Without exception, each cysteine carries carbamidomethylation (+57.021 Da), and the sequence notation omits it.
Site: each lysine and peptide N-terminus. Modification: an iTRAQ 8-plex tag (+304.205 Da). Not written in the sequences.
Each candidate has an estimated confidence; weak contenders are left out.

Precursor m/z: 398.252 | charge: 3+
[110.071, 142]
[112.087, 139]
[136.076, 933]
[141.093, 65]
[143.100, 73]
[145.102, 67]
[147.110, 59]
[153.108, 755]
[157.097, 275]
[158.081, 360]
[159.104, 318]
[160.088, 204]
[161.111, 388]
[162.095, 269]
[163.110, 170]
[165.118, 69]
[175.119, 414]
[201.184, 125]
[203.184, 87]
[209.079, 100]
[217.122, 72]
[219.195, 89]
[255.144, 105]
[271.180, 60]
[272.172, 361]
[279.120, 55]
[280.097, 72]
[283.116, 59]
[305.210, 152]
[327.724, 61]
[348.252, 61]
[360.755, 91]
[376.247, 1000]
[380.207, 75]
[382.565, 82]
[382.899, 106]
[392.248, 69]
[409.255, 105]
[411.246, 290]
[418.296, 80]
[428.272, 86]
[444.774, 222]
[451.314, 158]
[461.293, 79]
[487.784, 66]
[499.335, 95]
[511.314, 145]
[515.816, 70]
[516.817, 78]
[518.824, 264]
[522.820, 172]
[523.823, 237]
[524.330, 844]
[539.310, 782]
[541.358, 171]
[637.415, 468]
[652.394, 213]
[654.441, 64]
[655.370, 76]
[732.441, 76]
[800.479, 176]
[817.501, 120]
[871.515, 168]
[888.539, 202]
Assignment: AYLIRPR
How sure: 99%
Mods: only the fixed ones
Theoretical neutral mass: 1191.7395 Da
Explained intensity: 53%
Bonds covered: 6 of 6
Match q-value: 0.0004
Protein match: Lipase (PHATRDRAFT_49386, B7GAF2)
Location: 459-465
Species: Phaeodactylum tricornutum
Neutral mass: 1191.734 Da
Fragment matches: 175.12 y1, 272.17 y2, 428.27 y3, 541.36 y4, 271.18 y4²⁺, 654.44 y5, 327.72 y5²⁺, 817.50 y6, 409.26 y6²⁺, 376.25 b1, 539.31 b2, 652.39 b3, 461.29 b5²⁺, 255.14 y2-NH3, 411.25 y3-NH3, 524.33 y4-NH3, 637.42 y5-NH3, 800.48 y6-NH3, 348.25 a1, 511.31 a2, 392.25 p-H2O³⁺, 112.09 immonium R-NH3, 136.08 immonium Y, 305.21 intact tag

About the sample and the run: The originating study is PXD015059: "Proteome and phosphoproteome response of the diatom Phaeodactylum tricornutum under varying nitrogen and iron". In terms of species, the sample is from Phaeodactylum tricornutum. Conditions of this sample: material: cells. Proteolysis: trypsin. Run on LTQ Orbitrap Velos.